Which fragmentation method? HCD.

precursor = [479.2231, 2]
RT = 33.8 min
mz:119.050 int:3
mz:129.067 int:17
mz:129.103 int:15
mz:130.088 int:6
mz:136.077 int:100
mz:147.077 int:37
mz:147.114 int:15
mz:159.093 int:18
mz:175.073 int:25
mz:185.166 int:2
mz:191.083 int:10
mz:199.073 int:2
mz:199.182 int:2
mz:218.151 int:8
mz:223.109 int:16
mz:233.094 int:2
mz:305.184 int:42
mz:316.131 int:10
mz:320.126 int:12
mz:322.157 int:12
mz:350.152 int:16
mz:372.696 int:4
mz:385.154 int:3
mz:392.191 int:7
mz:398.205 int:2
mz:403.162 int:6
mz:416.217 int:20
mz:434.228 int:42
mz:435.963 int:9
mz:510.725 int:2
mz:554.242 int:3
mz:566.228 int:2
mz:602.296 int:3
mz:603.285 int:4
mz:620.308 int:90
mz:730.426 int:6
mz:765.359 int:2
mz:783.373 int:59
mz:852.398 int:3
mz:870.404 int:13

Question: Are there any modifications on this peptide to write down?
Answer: The answer is no.

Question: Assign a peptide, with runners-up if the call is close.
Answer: SSYWESAK - 99%

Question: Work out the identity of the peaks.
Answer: y1 (147.114); y2 (218.151); y3 (305.184); y4 (434.228); y5 (620.308); y6 (783.373); y6^2+ (392.191); y7 (870.404); b2 (175.073); y1-H2O (129.103); y1-NH3 (130.088); y4-H2O (416.217); y5-H2O (602.296); y5-NH3 (603.285); y6-H2O (765.359); y7-H2O (852.398); b3-H2O (320.126); a2 (147.077); int WE (316.131); int YW-CO (322.157); int YW (350.152); int WES-H2O (385.154); int WES (403.162); int SYWE (566.228); Y immonium (136.077); W immonium (159.093)